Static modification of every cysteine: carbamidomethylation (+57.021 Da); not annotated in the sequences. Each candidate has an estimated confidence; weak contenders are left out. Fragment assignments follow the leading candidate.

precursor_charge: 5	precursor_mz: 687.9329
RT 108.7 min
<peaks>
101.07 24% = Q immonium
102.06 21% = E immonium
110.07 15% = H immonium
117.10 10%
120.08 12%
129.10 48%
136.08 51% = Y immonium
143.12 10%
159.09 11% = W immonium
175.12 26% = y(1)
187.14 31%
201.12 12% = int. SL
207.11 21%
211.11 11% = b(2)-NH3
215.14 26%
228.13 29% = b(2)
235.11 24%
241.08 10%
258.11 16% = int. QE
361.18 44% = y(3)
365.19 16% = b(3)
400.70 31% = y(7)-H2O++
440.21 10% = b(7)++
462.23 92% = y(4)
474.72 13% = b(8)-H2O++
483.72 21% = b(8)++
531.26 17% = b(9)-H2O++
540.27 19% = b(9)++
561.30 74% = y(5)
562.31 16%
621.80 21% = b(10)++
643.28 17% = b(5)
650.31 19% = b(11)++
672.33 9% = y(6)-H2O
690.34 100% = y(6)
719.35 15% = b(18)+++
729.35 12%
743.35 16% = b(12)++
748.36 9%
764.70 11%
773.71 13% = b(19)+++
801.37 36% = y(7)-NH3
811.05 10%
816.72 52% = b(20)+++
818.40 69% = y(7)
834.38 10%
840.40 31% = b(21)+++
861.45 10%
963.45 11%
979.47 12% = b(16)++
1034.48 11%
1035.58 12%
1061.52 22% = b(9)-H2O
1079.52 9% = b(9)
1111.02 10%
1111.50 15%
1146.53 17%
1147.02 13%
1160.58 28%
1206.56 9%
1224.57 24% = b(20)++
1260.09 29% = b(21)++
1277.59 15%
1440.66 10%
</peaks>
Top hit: VQHYDVHSLYGWSQTRPTYEAVQEVTGER
Reliability: secure
Mods: none | Calculated mass: 3434.6280 Da | Precursor mass error: +0.0 ppm | Share of listed intensity explained: 71% | Organism: Mus musculus | Observed mass: 3434.628 Da | Order taken from the database: V1-Q2, Y4-D5, V6-H7, S13-R16, P17-T18, G27-E28

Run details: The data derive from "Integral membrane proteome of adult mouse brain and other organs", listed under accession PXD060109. Organism(s): Mus musculus. Sample conditions: genotype: wild type; material: intestine; extract: integral membrane fraction (carbonate-extracted); time: adult. Protease: trypsin.